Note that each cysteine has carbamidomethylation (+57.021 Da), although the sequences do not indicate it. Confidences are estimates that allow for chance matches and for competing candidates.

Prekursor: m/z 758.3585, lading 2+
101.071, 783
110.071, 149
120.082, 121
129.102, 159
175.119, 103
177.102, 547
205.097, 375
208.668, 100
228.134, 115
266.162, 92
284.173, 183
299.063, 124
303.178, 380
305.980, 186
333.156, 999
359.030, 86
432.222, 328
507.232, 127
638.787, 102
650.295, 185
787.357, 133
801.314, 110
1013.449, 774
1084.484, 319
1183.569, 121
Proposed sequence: GFQVAPEHHNDHK - 0.99
PTMs: none; Chemical formula: C66H94N22O20; Precursor error: +0.6 ppm; Matched intensity: 82%; Bond coverage: 7 of 12; Neutral mass: 1514.702 Da; Order taken from the database: G1-F2, P6-E7, H9-D11, H12-K13
Interpreted peaks: 284.173 is y2+; 650.295 is y5+; 787.357 is y6+; 1013.449 is y8+; 507.232 is y8++; 1084.484 is y9+; 1183.569 is y10+; 205.097 is b2+; 333.156 is b3+; 432.222 is b4+; 129.102 is y1-H2O+; 266.162 is y2-H2O+; 177.102 is a2+; 228.134 is QV internal; 101.071 is imm. Q; 110.071 is imm. H; 120.082 is imm. F

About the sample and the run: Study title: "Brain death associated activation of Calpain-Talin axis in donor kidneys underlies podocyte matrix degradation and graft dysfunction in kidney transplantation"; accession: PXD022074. Biological source: Homo sapiens. Sample conditions: run type: fraction series; material: kidney cortex biopsy, pooled; fraction: gel slice 08. Enzyme: trypsin. Instrument | Q Exactive HF.